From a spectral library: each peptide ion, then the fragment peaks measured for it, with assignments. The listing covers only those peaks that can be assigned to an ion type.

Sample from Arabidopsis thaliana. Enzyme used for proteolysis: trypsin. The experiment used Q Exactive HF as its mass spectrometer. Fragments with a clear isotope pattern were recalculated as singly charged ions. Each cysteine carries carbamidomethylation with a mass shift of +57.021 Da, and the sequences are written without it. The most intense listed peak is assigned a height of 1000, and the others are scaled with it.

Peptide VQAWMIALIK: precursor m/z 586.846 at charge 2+
```text
84.0811 → 62 "immonium K-NH3"
86.0969 → 495 "immonium L/I"
129.1024 → 141 "y1-H2O"
130.0864 → 80 "y1-NH3"
147.1128 → 206 "y1"
159.0916 → 148 "immonium W"
200.1379 → 100 "a2"
211.1076 → 396 "b2-NH3"
228.1340 → 1000 "b2"
258.1219 → 92 "AW internal"
260.1965 → 130 "y2"
298.2107 → 62 "IAL internal"
299.1712 → 294 "b3"
373.2803 → 119 "y3"
389.1623 → 115 "AWM internal"
444.3175 → 224 "y4"
502.2498 → 125 "AWMI internal"
557.4014 → 165 "y5"
688.4444 → 304 "y6"
857.5007 → 117 "y7-NH3"
874.5224 → 380 "y7"
945.5585 → 929 "y8"
1056.5942 → 129 "y9-NH3"
```
Reliability: 99%